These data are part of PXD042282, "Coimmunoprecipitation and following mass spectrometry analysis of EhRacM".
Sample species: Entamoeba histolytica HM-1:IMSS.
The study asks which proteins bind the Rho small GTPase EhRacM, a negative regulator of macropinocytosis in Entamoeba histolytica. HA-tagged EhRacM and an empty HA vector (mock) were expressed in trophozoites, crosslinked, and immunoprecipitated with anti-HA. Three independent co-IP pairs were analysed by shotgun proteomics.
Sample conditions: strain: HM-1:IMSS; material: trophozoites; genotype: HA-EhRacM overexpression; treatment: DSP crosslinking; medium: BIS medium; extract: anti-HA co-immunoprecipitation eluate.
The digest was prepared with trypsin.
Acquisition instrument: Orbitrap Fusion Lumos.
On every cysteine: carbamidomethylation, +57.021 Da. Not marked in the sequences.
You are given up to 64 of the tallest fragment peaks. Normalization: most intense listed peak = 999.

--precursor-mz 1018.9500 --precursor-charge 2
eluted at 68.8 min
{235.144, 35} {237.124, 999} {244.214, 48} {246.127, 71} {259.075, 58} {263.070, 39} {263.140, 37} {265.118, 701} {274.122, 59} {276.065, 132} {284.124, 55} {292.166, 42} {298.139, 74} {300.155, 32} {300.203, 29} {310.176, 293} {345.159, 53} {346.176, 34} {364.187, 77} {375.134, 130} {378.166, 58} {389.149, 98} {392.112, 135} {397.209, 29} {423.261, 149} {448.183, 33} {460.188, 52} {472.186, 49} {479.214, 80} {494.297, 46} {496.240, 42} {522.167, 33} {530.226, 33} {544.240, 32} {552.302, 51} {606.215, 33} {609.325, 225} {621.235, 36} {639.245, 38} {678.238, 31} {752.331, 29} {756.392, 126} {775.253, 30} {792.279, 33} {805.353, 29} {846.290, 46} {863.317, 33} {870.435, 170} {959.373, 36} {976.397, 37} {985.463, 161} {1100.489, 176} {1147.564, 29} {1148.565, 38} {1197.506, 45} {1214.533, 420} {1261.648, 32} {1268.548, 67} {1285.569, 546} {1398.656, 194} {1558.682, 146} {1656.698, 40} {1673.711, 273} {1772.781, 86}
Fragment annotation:
m/z 310.176: y2 +YK
m/z 423.261: y3 +I
m/z 552.302: y4 +E
m/z 609.325: y5 +G
m/z 756.392: y6 +F
m/z 870.435: y7 +N
m/z 985.463: y8 +D
m/z 1100.489: y9 +D
m/z 1214.533: y10 +N
m/z 1285.569: y11 +A
m/z 1398.656: y12 +L
m/z 1558.682: y13 +C
m/z 1673.711: y14 +D
m/z 1772.781: y15 +V
m/z 265.118: b2 +TY
m/z 364.187: b3 +V
m/z 479.214: b4 +D
m/z 639.245: b5 +C
m/z 752.331: b6 +L
m/z 292.166: y2-H2O
m/z 1197.506: y10-NH3
m/z 1268.548: y11-NH3
m/z 1656.698: y14-NH3
m/z 346.176: b3-H2O
m/z 621.235: b5-H2O
m/z 805.353: b7-H2O
m/z 237.124: a2
m/z 235.144: internal-YV-CO
m/z 246.127: internal-CL-CO
m/z 263.140: internal-YV
m/z 274.122: internal-CL
m/z 276.065: internal-DC
m/z 300.155: internal-GEI
m/z 345.159: internal-CLA
m/z 375.134: internal-VDC
m/z 378.166: internal-YVD
m/z 389.149: internal-DCL
m/z 448.183: internal-NFGE
m/z 460.188: internal-DCLA
Possible sequences: {"TYVDCLANDDNFGEIYK": "very strong, 99%"}
Modified residues: only the fixed ones; Elemental formula: C89H129N21O32S; Theoretical neutral mass: 2035.8833 Da; Error: +1.0 ppm; Matched intensity: 85%; Bonds covered: 14 of 16; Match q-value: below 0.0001; Protein match: Galactose/N-acetyl-D-galactosamine lectin heavy subunit 2 (hgl2, P23502); Organism: Entamoeba histolytica; Order not fixed by the main ion series: T1-Y2, Y16-K17